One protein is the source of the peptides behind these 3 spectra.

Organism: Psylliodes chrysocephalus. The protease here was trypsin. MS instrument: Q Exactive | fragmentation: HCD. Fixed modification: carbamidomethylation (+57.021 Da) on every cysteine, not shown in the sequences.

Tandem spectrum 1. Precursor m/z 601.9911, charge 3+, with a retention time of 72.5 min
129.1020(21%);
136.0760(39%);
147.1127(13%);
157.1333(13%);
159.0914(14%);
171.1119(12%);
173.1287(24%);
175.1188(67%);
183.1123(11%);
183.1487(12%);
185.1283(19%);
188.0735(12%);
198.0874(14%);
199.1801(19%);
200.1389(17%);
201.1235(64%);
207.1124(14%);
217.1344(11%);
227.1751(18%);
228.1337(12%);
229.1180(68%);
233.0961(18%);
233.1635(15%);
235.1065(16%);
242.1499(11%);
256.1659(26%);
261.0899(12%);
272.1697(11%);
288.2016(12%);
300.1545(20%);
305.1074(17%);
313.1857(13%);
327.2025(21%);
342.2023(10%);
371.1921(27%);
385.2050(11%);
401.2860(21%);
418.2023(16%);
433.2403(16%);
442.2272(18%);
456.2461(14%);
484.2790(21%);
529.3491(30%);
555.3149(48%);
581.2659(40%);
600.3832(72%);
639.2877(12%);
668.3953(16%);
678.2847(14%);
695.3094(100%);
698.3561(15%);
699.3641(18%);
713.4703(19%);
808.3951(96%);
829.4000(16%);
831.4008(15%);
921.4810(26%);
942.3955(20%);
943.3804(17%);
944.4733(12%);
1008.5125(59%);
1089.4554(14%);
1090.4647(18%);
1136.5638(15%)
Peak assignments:
ion	m/z
y1+	175.1188
y3+	418.2023
y4+	581.2659
y5+	695.3094
y6+	808.3951
y7+	921.4810
y8+	1008.5125
y9+	1136.5638
b2+	229.1180
b3+	300.1545
b4+	371.1921
b5+	484.2790
b6+	555.3149
b7+	668.3953
y5-NH3+	678.2847
a2+	201.1235
int AI-CO	157.1333
int AI	185.1283
int LL-CO	199.1801
int LN-CO	200.1389
int LL	227.1751
int LN	228.1337
int LQ	242.1499
int AAI	256.1659
int ALQ	313.1857
int AAIA	327.2025
int EAAI	385.2050
immonium Y	136.0760
Best hit: VEAAIALQSLLNYQDR
Est. probability: 0.99
Competing matches: none close

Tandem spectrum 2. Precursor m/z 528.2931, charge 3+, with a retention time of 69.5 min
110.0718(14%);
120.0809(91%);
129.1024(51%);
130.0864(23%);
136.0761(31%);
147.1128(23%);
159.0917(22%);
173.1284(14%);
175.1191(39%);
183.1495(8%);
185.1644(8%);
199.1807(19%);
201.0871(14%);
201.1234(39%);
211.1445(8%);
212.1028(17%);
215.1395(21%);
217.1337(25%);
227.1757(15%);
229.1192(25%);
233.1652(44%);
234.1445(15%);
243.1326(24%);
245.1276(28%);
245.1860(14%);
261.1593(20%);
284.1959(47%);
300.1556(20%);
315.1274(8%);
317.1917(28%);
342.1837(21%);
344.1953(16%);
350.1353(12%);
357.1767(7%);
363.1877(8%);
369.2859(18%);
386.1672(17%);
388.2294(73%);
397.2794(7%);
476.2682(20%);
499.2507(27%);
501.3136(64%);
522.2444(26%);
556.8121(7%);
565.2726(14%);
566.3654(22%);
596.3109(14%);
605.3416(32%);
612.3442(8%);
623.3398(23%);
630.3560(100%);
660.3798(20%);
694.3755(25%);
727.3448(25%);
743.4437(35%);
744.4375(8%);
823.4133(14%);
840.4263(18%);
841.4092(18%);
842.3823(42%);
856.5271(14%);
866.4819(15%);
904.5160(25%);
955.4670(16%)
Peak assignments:
ion	m/z
y1+	175.1191
y3+	317.1917
y4+	388.2294
y5+	501.3136
y6+	630.3560
y7+	743.4437
y8+	856.5271
b2+	229.1192
b3+	357.1767
b5+	499.2507
b6+	596.3109
b7+	727.3448
b8+	840.4263
y6-H2O+	612.3442
y12-NH3++	605.3416
a2+	201.1234
int DQA	315.1274
int PML	342.1837
int DQAA	386.1672
Best hit: IDQAAPMLIELAAAR
Est. probability: 0.99
Competing matches: none close

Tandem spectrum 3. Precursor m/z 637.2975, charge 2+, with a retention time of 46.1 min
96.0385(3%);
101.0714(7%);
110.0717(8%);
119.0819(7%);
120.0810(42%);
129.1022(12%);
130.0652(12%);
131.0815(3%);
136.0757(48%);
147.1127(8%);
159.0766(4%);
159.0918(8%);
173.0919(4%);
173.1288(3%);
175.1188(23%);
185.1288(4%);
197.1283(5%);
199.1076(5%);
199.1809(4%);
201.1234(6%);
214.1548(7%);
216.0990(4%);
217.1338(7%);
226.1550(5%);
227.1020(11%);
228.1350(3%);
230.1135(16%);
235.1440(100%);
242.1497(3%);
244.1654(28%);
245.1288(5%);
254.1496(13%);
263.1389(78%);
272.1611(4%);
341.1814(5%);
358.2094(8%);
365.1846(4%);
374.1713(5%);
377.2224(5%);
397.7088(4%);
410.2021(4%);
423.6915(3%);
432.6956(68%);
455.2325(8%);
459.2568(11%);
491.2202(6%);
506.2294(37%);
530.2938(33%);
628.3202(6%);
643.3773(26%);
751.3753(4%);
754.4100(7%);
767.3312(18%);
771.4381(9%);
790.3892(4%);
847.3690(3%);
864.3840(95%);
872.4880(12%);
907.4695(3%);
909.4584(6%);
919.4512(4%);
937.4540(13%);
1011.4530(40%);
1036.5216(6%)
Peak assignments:
ion	m/z
y1+	175.1188
y4+	491.2202
y6+	767.3312
y7+	864.3840
y7++	432.6956
y8+	1011.4530
y8++	506.2294
b2+	263.1389
y7-H2O++	423.6915
b2-H2O+	245.1288
a2+	235.1440
int PE-CO	199.1076
int PE	227.1020
int FPE	374.1713
immonium F	120.0810
immonium Y	136.0757
Best hit: YVFPEFNSDR
Est. probability: 0.99
Competing matches: none close

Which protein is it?
Importin N-terminal domain-containing protein (PSYICH_LOCUS637, A0A9P0G7Q8).

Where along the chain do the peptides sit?
YVFPEFNSDR (460-469), VEAAIALQSLLNYQDR (515-530), IDQAAPMLIELAAAR (750-764).

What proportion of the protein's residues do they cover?
The protein has 1043 residues and they cover 41 of them (4%).